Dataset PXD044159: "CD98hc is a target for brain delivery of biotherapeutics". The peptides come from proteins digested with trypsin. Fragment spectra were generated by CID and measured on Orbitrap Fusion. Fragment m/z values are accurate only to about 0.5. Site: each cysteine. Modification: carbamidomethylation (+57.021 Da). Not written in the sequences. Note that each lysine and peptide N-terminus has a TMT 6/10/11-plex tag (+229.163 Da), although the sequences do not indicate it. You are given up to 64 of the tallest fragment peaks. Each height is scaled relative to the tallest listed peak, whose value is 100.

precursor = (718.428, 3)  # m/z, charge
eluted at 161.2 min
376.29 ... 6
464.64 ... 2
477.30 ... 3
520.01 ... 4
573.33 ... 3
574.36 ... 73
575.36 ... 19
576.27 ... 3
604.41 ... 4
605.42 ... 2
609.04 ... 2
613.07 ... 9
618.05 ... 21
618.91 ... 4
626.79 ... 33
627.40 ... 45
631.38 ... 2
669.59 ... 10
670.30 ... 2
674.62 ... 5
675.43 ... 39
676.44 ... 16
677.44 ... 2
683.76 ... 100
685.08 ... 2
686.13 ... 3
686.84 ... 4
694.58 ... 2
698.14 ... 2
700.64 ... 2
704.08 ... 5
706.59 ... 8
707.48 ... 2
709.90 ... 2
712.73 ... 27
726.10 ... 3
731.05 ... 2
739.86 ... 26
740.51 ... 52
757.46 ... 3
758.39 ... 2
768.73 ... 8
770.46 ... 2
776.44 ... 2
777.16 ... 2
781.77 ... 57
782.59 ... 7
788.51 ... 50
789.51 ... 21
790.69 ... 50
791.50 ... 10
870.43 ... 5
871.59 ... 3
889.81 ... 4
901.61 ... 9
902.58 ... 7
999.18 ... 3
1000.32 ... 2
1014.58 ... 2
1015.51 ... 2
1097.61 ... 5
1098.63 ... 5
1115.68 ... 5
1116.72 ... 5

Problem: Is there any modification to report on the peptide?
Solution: No, none.

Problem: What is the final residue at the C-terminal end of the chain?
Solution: Lysine, symbol K.

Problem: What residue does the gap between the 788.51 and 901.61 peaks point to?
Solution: The gap equals 113.10 and corresponds to leucine or isoleucine (L/I), which has a residue mass of 113.08.

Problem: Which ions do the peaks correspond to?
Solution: 376.29: y1 +K, 477.30: y2 +T, 574.36: y3 +P, 675.43: y4 +T, 788.51: y5 +L, 901.61: y6 +I, 520.01: y7++ +H, 757.46: b4, 1014.58: b7 +IGS, 1115.68: b8 +T, 626.79: b9++ +H, 683.76: b10++ +I, 739.86: b11++ +L, 790.69: b12++ +T, 1097.61: b8-H2O, 618.05: b9-H2O++, 712.73: parent-H2O+++, 575.36: y3 isotope, 676.44: y4 isotope, 789.51: y5 isotope, 1015.51: b7 isotope

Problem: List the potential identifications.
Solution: WEVLIGSTHILTPTK
Confidence: 0.99

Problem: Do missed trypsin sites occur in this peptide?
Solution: Count: 0.